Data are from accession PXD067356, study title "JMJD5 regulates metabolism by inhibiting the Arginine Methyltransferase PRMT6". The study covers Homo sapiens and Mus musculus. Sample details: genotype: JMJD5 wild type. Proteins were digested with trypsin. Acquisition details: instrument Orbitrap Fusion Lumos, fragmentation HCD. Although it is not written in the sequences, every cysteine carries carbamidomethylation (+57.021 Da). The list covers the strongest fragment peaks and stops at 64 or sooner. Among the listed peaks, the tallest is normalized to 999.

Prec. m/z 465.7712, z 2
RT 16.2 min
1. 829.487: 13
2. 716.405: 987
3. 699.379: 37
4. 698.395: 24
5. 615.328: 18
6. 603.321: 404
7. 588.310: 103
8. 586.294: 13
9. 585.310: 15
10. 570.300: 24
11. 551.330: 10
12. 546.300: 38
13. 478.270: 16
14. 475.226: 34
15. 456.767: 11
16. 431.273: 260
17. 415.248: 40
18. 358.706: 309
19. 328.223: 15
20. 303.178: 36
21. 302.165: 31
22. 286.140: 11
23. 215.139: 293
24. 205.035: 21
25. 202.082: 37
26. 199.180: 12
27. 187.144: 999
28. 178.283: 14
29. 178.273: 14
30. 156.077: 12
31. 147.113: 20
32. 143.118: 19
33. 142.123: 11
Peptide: TILGDQRK
Match probability: 0.99
Chemical formula: C39H71N13O13
Theoretical neutral mass: 929.5294 Da
Precursor mass error: -1.7 ppm
Intensity explained: 90%
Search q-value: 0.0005
Protein: Disks large-associated protein 5 (DLGAP5, Q15398)
Precursor neutral mass: 929.528 Da
Order not shown by the fragments: Q6-R7
Peaks accounted for: a2 = 187.144 | y6 = 716.405 | y5 = 603.321 | y6 2+ = 358.706 | b2 = 215.139 | y3 = 431.273 | y7 2+ = 415.248 | y4 = 546.300 | y6-NH3 = 699.379 | y5 2+ = 302.165 | y6-H2O = 698.395 | y1 = 147.113 | y5-H2O = 585.310 | b3 = 328.223 | y5-NH3 = 586.294 | y7 = 829.487 | internal-LGD = 286.140 | p-H2O 2+ = 456.767